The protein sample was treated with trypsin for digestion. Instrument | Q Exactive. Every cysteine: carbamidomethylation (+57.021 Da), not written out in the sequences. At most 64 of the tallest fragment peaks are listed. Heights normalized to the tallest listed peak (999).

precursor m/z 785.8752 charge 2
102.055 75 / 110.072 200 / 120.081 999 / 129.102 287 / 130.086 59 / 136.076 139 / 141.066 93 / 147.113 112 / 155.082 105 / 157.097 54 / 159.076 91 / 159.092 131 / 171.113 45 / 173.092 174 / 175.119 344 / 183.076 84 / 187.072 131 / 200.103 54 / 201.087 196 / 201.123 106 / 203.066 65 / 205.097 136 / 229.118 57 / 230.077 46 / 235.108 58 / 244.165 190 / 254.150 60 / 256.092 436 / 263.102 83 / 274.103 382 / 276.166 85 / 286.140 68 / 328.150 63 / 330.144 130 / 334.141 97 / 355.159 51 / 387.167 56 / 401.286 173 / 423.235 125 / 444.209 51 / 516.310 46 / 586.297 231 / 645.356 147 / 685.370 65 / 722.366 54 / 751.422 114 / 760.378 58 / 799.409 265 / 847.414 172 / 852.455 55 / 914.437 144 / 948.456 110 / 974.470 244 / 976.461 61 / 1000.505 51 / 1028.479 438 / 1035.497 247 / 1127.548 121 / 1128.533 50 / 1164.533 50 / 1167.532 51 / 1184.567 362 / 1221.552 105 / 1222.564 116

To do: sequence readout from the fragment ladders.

A neutral mass of 1569.736 Da follows from the precursor at m/z 785.8752 with charge 2+.

y series, C-terminal end first, starting from the mass of water plus a proton (19.018):
y1 175.119: +156.101 = R
y2 276.166: +101.047 = T
y3 423.235: +147.069 = F
y4 586.297: +163.062 = Y
y5 685.370: +99.073 = V
y6 799.409: +114.039 = N
y7 914.437: +115.028 = D
y8 1028.479: +114.042 = N
y9 1127.548: +99.069 = V
y10 1184.567: +57.019 = G
Final y -> MH+: 386.18 = a gap that this step does not resolve

b ladder (N-terminus first), start = proton (1.007):
b2 159.076: +158.069 = possibly A + S, or G + T (order not shown)
b3 274.103: +115.027 = D
b5 444.209: +170.106 = possibly A + V, or G + L/I (order not shown)

From b 274.103, y 1184.567 and the neutral mass: 113.08 = L/I

The steps fix [158.069]DLGVNDNVYFTR, where a mass stands for residues that they leave open. Read L as L or I.

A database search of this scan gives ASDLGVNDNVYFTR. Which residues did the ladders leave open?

The gap of 158.069 is AS, calculated 158.069.
Peptide mass: 1569.742 Da (calculated).

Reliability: firm
What each peak is: y1 = 175.12, y2 = 276.17, y3 = 423.24, y4 = 586.30, y5 = 685.37, y6 = 799.41, y7 = 914.44, y8 = 1028.48, y9 = 1127.55, y10 = 1184.57, b2 = 159.08, b3 = 274.10, b5 = 444.21, y10-NH3 = 1167.53, b2-H2O = 141.07, b3-H2O = 256.09, internal GV-CO = 129.10, internal GV = 157.10, internal LG = 171.11, internal DL-CO = 201.12, internal SD = 203.07, internal DL = 229.12, internal ND = 230.08, internal DLG = 286.14, imm. F = 120.08, imm. Y = 136.08